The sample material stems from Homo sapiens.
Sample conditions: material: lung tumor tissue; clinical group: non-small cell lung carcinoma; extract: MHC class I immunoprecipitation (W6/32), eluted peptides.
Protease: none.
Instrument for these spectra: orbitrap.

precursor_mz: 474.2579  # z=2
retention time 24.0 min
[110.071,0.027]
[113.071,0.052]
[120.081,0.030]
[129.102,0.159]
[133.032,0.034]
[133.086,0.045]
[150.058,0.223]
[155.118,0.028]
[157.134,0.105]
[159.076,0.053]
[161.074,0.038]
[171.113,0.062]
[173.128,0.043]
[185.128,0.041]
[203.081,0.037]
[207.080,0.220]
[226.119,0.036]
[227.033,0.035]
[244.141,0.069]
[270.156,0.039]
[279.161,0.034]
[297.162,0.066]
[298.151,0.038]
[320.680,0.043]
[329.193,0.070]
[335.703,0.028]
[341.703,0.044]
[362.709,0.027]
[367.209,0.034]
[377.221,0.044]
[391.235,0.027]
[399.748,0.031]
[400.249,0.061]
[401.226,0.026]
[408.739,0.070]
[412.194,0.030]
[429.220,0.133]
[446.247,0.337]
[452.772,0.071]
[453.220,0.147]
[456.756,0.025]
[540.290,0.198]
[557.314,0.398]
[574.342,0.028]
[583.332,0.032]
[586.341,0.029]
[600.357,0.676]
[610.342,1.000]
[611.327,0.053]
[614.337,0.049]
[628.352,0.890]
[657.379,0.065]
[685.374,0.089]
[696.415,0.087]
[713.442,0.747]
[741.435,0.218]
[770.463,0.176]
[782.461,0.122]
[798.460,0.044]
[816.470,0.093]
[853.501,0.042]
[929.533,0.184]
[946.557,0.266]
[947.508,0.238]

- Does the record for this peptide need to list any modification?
  No, none.

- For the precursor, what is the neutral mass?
  946.501 Da, i.e. (m/z − 1.00728) × 2.

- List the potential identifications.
  SRANKALGM
Confidence: secure

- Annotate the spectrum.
  150.058  y1
157.134  int(AL-CO)
171.113  int(LG)
185.128  int(AL)
207.080  y2
244.141  b2
270.156  b5-H2O^2
279.161  b5^2
298.151  b3-NH3
362.709  b7-NH3^2
401.226  a4
412.194  b4-NH3
429.220  b4
540.290  b5-NH3
557.314  b5
600.357  a6
610.342  b6-H2O
611.327  b6-NH3
628.352  b6
713.442  a7
741.435  b7
770.463  a8
798.460  b8
947.508  parent

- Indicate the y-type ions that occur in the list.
  y1 and y2.

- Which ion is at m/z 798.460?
  m/z 798.460 = b8; the first 8 residues (SRANKALG), charge 1+.

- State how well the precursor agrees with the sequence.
  Against the calculated m/z of 474.2582, the error is -0.6 ppm.

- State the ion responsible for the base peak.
  At m/z 610.342: b6-H2O, corresponding to the first 6 residues (SRANKA), charge 1+ after loss of water.